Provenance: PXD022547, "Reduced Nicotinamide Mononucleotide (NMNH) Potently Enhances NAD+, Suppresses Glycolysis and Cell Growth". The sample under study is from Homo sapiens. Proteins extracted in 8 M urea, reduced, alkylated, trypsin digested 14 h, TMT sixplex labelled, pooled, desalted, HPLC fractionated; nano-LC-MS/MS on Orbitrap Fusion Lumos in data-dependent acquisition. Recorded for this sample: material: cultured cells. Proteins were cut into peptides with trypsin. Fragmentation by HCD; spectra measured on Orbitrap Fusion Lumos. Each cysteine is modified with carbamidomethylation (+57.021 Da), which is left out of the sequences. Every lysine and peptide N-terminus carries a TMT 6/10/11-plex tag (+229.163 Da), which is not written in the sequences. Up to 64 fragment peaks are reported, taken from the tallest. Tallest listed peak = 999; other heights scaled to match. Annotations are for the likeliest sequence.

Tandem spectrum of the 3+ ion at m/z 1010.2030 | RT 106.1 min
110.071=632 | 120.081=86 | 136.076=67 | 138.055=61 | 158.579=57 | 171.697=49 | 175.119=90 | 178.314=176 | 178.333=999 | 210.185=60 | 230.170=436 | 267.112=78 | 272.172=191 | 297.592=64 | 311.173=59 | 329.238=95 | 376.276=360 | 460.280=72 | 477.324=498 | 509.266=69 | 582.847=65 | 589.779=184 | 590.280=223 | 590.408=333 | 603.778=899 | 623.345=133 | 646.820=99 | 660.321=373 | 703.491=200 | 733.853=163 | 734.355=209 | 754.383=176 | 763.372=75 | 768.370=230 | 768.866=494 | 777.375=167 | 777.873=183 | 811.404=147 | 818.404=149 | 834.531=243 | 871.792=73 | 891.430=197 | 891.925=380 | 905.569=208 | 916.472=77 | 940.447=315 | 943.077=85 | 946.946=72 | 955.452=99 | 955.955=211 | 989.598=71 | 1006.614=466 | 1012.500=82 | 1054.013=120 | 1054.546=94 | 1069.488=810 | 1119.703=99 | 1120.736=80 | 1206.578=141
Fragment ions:
* 376.276 = y1
* 477.324 = y2
* 590.408 = y3
* 703.491 = y4
* 834.531 = y5
* 905.569 = y6
* 1006.614 = y7
* 1119.703 = y8
* 329.238 = b1
* 460.280 = b2
* 623.345 = b3
* 754.383 = b4
* 811.404 = b5
* 940.447 = b6
* 1069.488 = b7
* 603.778 = b8++
* 660.321 = b9++
* 733.853 = b10++
* 777.375 = b11++
* 891.430 = b13++
* 955.452 = b14++
* 989.598 = y7-NH3
* 768.370 = b11-H2O++
* 946.946 = b14-NH3++
* 1054.013 = b16-NH3++
* 110.071 = immonium H
* 120.081 = immonium F
* 136.076 = immonium Y
* 230.170 = whole tag
* 734.355 = b10++ isotope
* 777.873 = b11++ isotope
* 891.925 = b13++ isotope
* 955.955 = b14++ isotope
Match: VMYMGEEHLFSVEQITAMLLTK
How sure: secure
Alternatives: none
Modified residues: only the fixed ones | Chemical formula: C131[13C]8H224N28[15N]2O38S3 | Matched intensity: 69% | Bond coverage: 20 of 21 | Residues whose order the peaks leave open: V12-E13